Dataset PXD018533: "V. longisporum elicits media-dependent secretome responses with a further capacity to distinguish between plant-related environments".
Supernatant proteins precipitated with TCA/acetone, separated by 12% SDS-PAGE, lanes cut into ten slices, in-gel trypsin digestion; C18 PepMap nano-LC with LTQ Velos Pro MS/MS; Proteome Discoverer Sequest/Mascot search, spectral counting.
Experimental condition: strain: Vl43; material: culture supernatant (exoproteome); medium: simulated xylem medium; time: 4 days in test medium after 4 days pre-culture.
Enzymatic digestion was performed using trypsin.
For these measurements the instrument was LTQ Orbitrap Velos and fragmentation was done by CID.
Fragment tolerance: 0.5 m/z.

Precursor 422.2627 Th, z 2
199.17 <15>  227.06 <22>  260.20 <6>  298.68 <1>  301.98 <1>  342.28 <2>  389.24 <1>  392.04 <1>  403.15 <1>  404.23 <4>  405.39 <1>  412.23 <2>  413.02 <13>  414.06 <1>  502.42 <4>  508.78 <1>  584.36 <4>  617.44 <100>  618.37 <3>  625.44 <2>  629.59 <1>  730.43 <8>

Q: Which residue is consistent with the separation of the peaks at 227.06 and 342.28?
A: Observed difference: 115.22. Matching residue: aspartate (D). Residue mass: 115.03.

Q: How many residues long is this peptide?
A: The peptide has 7 residues.

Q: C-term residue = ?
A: K, lysine.

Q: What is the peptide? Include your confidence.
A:
1. LLDIELK (0.99)

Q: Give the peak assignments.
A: a2 = 199.17 | b2 = 227.06 | y2 = 260.20 | b3 = 342.28 | y3 = 389.24 | p-18^2 = 413.02 | y4 = 502.42 | b5 = 584.36 | y5 = 617.44 | y5 13C = 618.37 | y6 = 730.43

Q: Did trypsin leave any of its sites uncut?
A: There are none.